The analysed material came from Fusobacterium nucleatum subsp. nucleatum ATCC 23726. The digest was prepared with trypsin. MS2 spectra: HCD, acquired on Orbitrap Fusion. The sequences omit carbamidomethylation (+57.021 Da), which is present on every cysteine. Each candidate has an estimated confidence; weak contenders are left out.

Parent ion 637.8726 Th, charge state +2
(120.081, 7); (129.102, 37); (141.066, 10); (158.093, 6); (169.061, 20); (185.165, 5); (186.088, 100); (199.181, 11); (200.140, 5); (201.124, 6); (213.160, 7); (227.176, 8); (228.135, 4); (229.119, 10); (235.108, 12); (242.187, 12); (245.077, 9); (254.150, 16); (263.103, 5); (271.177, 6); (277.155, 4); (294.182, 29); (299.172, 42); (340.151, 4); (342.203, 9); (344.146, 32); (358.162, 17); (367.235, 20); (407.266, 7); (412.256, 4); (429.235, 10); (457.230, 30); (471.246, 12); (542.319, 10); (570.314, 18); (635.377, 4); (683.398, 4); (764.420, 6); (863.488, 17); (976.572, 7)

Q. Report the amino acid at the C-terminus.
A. The residue is phenylalanine (F).

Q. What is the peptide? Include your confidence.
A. ANLIVEDLLKF, probability 99%

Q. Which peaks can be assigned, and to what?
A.
b2 186.088
b3 299.172
int. VED 344.146
int. IVED 457.230
y2 294.182
b2-NH3 169.061
int. EDL 358.162
y7 863.488
int. EDLL 471.246
int. LK 242.187
int. LI-CO 199.181
int. VE 229.119
int. ED 245.077
int. IVE 342.203
int. LI 227.176
y3 407.266
y8 976.572
imm. F 120.081
int. IV 213.160
y6 764.420
int. VE-CO 201.124
a3 271.177
a2 158.093
int. IV-CO 185.165
int. NL-CO 200.140
y2-NH3 277.155
b4 412.256
y5 635.377
int. EDL-H2O 340.151
int. NL 228.135

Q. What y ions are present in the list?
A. y2, y3, y5, y6, y7 and y8.

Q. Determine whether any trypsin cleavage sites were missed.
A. 1: after K10.